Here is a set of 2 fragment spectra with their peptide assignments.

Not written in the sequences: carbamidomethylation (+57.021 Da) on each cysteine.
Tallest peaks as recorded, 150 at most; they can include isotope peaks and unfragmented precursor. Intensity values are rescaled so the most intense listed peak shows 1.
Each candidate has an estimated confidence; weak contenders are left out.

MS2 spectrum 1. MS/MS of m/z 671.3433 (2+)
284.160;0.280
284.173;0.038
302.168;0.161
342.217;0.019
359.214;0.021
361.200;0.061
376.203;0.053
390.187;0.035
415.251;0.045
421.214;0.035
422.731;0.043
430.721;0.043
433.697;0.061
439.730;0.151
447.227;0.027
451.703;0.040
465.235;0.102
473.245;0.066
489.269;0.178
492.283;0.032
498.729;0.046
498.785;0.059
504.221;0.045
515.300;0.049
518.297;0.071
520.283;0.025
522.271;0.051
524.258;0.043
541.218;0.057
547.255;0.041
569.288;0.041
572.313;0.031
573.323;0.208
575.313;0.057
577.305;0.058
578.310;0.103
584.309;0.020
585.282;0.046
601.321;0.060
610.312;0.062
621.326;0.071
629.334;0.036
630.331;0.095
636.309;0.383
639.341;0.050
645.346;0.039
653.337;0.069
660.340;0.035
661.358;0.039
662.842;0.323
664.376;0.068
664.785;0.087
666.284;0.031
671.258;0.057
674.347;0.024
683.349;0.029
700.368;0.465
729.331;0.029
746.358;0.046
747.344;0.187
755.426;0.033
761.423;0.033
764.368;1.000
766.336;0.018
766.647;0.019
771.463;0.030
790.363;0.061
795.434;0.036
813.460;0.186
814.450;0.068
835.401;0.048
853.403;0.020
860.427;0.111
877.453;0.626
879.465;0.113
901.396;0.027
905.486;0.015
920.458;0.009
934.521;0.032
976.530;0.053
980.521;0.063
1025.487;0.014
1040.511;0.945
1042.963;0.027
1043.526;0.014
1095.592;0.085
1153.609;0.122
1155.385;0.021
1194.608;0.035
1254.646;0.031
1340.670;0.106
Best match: STLYLQM(+15.99)NSLR
Estimated probability: 99%
Molecular formula: C57H96N16O19S
Intensity explained: 61%
Cleavages seen: 7 of 10
Fragment annotation:
ion	m/z
y_6	764.368
y_8	1040.511
y_7	877.453
y_6-CH4SO	700.368
y_5	636.309
prec-NH3++	662.842
b_3-H2O	284.160
y_6-NH3	747.344
y_4	489.269
b_3	302.168
y_9	1153.609
y_7-NH3	860.427
b_5	578.310
b_4	465.235
internal LYLQ	518.297
y_9++	577.305
prec-CH4SO++	639.341
b_7-H2O	835.401
y_6-H2O	746.358
y_7-NH3++	430.721
y_10	1254.646
y_5-CH4SO	572.313
b_4-H2O	447.227
b_7	853.403

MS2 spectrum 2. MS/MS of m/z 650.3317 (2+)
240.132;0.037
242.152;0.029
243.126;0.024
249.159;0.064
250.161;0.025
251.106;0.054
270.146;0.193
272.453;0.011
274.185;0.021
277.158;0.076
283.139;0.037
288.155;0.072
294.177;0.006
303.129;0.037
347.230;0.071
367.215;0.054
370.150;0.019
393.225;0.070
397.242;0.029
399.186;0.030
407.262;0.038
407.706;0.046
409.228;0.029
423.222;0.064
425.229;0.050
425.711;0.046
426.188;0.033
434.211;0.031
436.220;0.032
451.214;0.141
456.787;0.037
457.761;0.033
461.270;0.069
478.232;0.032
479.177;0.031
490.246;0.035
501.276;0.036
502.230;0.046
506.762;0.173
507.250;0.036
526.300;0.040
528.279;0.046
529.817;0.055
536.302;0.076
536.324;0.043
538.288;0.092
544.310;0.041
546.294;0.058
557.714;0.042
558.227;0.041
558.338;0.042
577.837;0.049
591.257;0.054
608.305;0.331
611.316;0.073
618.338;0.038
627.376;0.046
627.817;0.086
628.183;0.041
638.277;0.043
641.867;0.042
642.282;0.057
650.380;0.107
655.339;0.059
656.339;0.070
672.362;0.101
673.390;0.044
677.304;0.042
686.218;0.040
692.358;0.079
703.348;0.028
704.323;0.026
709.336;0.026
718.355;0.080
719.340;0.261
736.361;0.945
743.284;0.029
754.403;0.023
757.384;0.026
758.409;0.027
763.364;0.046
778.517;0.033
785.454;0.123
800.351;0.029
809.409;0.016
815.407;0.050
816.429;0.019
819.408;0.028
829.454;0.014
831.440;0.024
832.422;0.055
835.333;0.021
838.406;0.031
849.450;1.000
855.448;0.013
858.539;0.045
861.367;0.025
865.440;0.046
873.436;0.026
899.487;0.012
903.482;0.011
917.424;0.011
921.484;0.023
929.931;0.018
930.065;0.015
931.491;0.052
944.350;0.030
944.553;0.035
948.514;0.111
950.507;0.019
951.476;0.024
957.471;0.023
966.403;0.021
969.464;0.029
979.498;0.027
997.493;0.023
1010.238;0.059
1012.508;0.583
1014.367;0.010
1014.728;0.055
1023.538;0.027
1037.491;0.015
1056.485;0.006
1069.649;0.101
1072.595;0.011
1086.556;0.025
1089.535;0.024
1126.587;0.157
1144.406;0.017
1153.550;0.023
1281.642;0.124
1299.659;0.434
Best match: SSIYLQM(+15.99)NSLK
Estimated probability: 99%
Molecular formula: C56H94N14O19S
Intensity explained: 54%
Cleavages seen: 7 of 10
Fragment annotation:
ion	m/z
y_7	849.450
y_6	736.361
y_8	1012.508
prec	1299.659
y_5	608.305
y_6-NH3	719.340
b_3-H2O	270.146
y_8++	506.762
b_4	451.214
y_8-CH4SO	948.514
y_6-CH4SO	672.362
y_6-H2O	718.355
b_6	692.358
b_3	288.155
y_3	347.230
y_7-CH4SO++	393.225
y_4	461.270
a_4	423.222
b_5-H2O	546.294
y_7-NH3	832.422
y_7++	425.229
y_5-CH4SO	544.310
y_7-H2O	831.440
b_10	1153.550

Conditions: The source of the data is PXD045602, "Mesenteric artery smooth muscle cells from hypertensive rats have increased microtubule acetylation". Origin (species): Rattus norvegicus. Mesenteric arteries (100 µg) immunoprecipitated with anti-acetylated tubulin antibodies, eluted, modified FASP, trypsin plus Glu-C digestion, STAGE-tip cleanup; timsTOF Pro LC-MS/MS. Digestion protease: trypsin. Measurements were performed with timsTOF Pro as the instrument. Where isotope peaks gave a fragment's charge, it was converted to its singly charged m/z.